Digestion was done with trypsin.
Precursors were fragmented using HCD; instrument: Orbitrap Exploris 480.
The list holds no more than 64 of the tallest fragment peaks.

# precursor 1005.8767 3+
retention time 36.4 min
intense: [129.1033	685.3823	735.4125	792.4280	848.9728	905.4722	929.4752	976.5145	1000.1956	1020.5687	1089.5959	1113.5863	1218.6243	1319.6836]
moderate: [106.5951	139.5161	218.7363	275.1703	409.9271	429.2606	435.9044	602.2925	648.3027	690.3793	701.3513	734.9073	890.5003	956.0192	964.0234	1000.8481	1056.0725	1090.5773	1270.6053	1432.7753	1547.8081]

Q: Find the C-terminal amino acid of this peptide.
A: Lysine (K)

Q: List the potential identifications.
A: TTRQDVLDALKQVDLTELASQSQSIGAK
Estimated confidence: secure, 99%

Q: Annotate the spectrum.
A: 1113.5863 = b10; 905.4722 = y9; 929.4752 = b8; 129.1033 = y1-H2O; 685.3823 = b12++; 1000.1956 = precursor-NH3+++; 792.4280 = b14++; 976.5145 = y10; 1319.6836 = y13; 735.4125 = b13++ isotope; 1020.5687 = b18++; 1089.5959 = y11; 848.9728 = b15++; 1218.6243 = y12; 964.0234 = b17++; 1056.0725 = b19++; 1547.8081 = y15; 1090.5773 = b20-H2O++; 734.9073 = b13++; 1432.7753 = y14; 701.3513 = b6; 602.2925 = b5; 690.3793 = y7; 275.1703 = y3; 890.5003 = b16-H2O++

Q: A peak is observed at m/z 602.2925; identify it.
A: The signal at m/z 602.2925 corresponds to b5, namely the first 5 residues (TTRQD), charge 1+.

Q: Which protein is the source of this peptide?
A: ATPase (C3Y92_05965, A0A4P6HI36, Solidesulfovibrio carbinolicus), residues 993 to 1020.